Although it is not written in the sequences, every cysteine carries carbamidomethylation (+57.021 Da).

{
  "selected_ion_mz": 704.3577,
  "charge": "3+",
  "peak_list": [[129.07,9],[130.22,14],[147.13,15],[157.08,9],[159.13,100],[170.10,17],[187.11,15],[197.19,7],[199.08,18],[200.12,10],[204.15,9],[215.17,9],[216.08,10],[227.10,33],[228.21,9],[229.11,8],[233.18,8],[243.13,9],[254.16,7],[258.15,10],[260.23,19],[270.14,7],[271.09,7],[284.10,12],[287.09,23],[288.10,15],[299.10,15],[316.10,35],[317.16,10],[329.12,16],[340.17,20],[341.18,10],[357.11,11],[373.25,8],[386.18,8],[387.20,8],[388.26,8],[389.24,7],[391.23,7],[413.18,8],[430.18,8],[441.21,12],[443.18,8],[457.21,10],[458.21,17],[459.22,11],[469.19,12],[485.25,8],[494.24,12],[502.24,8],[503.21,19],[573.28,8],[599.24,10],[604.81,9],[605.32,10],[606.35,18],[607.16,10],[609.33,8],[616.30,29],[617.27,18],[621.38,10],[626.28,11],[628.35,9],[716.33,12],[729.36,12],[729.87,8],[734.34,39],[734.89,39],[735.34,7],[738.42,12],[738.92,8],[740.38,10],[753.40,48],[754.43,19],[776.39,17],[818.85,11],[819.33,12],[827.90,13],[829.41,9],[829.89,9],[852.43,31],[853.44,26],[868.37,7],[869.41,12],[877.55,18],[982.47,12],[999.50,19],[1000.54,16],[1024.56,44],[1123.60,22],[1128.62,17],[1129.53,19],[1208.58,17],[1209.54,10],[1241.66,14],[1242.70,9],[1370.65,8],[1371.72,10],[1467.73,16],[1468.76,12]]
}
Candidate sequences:
- AAWEWPELEFVHINEIK (confidence 0.99)
Elemental formula: C101H143N23O27
Calculated mass: 2110.0524 Da
Bond coverage: 13 of 16
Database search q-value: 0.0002
Protein: Glyceraldehyde-3-phosphate dehydrogenase (Tery_3274, Q10ZD8)
Taxon: Trichodesmium erythraeum
Precursor neutral mass: 2110.051 Da
Fragment assignments: y_1-H2O = 129.07, y_1 = 147.13, Imm-W = 159.13, y_2-NH3 = 243.13, y_2 = 260.23, b_3 = 329.12, a_4 = 430.18, b_4 = 458.21, y_4-H2O = 485.25, y_4 = 503.21, y_5-NH3 = 599.24, y_5 = 616.30, y_10++ or b_10-H2O++ = 621.38, y_12++ = 734.89, y_6 = 753.40, y_6 iso1 = 754.43, y_13++ = 827.90, y_7 = 852.43, y_8 = 999.50, y_9 = 1128.62, y_10 = 1241.66, y_10 iso1 = 1242.70, y_11 = 1370.65, y_12 = 1467.73, y_12 iso1 = 1468.76

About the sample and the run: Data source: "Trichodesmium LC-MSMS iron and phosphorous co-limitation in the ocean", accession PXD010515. Sample organism: Trichodesmium erythraeum IMS101. Proteolysis was carried out with trypsin. MS used: Orbitrap Fusion. The fragment scans are low resolution (about ±0.5 m/z).